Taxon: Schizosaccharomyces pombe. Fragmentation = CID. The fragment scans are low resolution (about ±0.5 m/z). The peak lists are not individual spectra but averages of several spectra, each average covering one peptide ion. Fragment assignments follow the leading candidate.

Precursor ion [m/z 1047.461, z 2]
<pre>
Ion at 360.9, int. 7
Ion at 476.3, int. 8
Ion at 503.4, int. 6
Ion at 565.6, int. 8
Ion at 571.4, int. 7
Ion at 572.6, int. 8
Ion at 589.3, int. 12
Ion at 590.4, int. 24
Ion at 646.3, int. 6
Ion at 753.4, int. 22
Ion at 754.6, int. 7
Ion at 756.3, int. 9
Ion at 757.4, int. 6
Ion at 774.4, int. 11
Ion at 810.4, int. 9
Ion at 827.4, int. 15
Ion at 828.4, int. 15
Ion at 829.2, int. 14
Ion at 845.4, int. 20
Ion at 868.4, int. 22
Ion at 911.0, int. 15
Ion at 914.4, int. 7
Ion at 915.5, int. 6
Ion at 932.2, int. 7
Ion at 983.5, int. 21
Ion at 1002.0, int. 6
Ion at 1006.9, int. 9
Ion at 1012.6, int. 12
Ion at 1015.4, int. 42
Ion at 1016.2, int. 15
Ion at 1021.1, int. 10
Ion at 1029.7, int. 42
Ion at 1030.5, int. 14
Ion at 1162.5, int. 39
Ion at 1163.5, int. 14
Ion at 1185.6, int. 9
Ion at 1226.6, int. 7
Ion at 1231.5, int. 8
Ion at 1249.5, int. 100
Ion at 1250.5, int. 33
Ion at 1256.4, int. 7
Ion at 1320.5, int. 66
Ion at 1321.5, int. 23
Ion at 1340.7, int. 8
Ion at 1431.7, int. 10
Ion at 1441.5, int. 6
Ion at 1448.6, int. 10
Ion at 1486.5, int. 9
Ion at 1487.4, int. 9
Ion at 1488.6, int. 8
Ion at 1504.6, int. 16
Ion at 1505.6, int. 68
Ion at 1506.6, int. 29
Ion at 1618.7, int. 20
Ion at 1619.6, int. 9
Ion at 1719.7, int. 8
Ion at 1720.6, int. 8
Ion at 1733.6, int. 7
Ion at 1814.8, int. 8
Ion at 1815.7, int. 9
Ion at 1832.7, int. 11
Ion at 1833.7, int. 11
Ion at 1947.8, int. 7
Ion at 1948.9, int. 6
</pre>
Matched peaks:
ion	m/z
y4	503.4
y5 +S	590.4
y6 +Y	753.4
y7 +D	868.4
y8 +M[+15.9949]	1015.4
y9 +F	1162.5
y10 +S	1249.5
y11 +A	1320.5
y12 +Q	1448.6
y13 +G	1505.6
y14 +L	1618.7
y16^2+ +SD	911.0
b4	476.3
b5 +L	589.3
b6 +G	646.3
b7 +Q	774.4
b8 +A	845.4
b11 +SFM[+15.9949]	1226.6
b13 +DY	1504.6
b15 +SQ	1719.7
b16 +I	1832.7
b17 +D	1947.8
y10-18	1231.5
y12-17	1431.7
b5-18	571.4
b7-18	756.3
b8-18	827.4
b8-17	828.4
b9-18	914.4
b13-18	1486.5
b16-18	1814.8
y6 iso1	754.6
y9 iso1	1163.5
y10 iso1	1250.5
y11 iso1	1321.5
b13-18 iso1	1487.4
y13 iso1	1506.6
y14 iso1	1619.6
b15 iso1	1720.6
b16 iso1	1833.7
b17 iso1	1948.9
Potential peptides:
1) C[+57.0215]LSDLGQASFM[+15.9949]DYSQIDK 99%
Modifications: carbamidomethylation on C1 and oxidation on M11
Monoisotopic mass: 2092.9082 Da
Bonds covered: 15 of 17
Protein's organism: Schizosaccharomyces pombe
Residues whose order the peaks leave open: C1-L2, S3-D4